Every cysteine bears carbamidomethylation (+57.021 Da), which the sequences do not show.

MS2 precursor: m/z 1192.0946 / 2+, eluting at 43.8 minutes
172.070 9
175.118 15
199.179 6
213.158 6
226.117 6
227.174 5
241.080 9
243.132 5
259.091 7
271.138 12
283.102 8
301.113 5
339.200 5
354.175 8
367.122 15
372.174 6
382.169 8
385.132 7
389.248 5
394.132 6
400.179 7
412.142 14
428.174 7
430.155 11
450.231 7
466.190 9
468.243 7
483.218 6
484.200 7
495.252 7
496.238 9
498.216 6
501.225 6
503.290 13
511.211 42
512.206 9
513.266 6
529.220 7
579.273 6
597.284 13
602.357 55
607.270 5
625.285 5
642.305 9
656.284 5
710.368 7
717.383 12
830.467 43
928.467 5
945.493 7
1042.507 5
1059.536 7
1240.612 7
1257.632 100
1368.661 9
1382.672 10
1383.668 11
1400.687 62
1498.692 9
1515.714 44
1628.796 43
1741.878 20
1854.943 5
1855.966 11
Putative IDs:
* EEGNVLLLDE(me)PTNDLDVNTLR | high, 90%
Mods: methylation on E10; Calculated mass: 2382.1914 Da; Precursor error: -7.0 ppm; Backbone bonds with an ion: 16 of 20; Source protein: Energy-dependent translational throttle protein EttA (ettA, A5FFT5); Protein positions: 470-490; Observed mass: 2382.175 Da; Order not fixed by the main ion series: G3-N4, P11-T12, T19-L20
Ion assignments: 172.070: int. GN; 175.118: y1+; 199.179: int. LL-CO; 213.158: int. VL; 227.174: int. LL; 241.080: b2-H2O+; 259.091: b2+; 271.138: int. GNV; 283.102: int. EGN-H2O; 301.113: int. EGN; 372.174: int. LDE(me); 389.248: y3+; 400.179: int. EGNV; 412.142: b4-H2O+; 428.174: int. PTND; 430.155: b4+; 501.225: a5+; 503.290: y4+; 511.211: b5-H2O+; 529.220: b5+; 602.357: y5+; 642.305: b6+; 656.284: int. PTNDLD; 717.383: y6+; 830.467: y7+; 928.467: y8-NH3+; 945.493: y8+; 1042.507: y9-NH3+; 1059.536: y9+; 1240.612: y11-NH3+; 1257.632: y11+; 1382.672: y12-H2O+; 1383.668: y12-NH3+; 1400.687: y12+; 1498.692: y13-NH3+; 1515.714: y13+; 1628.796: y14+; 1741.878: y15+

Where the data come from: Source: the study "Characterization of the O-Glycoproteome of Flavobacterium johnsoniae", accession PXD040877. The sample was prepared from Flavobacterium johnsoniae UW101. Sample details: strain: UW101; material: soluble fraction; extract: SDS-PAGE gel bands, trypsin digest. For digestion, trypsin was used. Tandem mass spectra were obtained on Orbitrap Fusion Lumos.